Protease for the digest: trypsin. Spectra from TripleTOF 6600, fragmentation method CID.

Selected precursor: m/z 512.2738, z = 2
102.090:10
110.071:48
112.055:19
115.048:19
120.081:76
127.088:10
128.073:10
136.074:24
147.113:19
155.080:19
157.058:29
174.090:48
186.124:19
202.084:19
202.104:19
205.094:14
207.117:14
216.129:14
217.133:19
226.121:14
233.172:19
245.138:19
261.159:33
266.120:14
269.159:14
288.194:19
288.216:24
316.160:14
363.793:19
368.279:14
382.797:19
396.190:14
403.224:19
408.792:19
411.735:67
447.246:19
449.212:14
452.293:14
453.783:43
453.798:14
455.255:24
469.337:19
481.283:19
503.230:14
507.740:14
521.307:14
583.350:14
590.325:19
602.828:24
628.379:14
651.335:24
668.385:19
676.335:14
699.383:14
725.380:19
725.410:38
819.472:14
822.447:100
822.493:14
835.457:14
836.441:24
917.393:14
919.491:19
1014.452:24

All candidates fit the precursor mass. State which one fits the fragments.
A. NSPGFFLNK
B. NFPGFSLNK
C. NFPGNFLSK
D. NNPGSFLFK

NSPGFFLNK (A). Matched b and y ions: 9 for A, 2 for B, 1 for C and 1 for D.

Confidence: high, 98%
Ions assigned: 147.113 y1, 261.159 y2, 521.307 y4, 668.385 y5, 725.410 y6, 822.447 y7, 411.735 y7++, 455.255 y8++, 202.084 b2, 503.230 b5, 403.224 y7-NH3++, 174.090 a2, 120.081 F immonium